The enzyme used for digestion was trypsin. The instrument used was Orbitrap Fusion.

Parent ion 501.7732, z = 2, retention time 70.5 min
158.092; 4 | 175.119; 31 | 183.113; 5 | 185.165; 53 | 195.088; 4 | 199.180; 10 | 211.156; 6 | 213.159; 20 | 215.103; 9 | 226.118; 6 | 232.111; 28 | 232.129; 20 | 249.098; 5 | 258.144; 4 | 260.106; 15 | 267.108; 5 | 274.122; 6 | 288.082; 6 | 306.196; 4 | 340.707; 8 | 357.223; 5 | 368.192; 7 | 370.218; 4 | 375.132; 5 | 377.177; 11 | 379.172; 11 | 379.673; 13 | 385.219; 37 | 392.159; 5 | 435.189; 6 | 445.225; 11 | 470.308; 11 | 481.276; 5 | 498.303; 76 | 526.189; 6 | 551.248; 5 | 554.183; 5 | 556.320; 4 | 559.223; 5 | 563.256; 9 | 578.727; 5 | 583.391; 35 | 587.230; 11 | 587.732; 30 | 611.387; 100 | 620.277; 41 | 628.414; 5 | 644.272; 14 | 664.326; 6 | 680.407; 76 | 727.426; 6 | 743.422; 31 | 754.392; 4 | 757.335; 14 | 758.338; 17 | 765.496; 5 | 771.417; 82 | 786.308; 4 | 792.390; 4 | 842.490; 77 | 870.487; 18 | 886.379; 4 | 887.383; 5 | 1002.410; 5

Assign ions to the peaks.
611.387 (b5), 771.417 (b6), 842.490 (a7), 498.303 (b4), 385.219 (b3), 583.391 (a5), 743.422 (a6), 232.129 (y2), 870.487 (b7), 470.308 (a4), 215.103 (y2-NH3), 368.192 (b3-NH3), 481.276 (b4-NH3), 375.132 (y3-NH3), 357.223 (a3), 392.159 (y3), 306.196 (b5++), 754.392 (b6-NH3)

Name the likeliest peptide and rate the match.
RVEIIC(+57.02)VN (very high, 99%)
Probable second peptide in the scan: VLIGDDEHGWSDR, 3+, precursor 500.23. Ions: 175.119 (y1), 213.159 (b2), 377.177 (y3), 563.256 (y4), 620.277 (y5), 757.335 (y6), 886.379 (y7)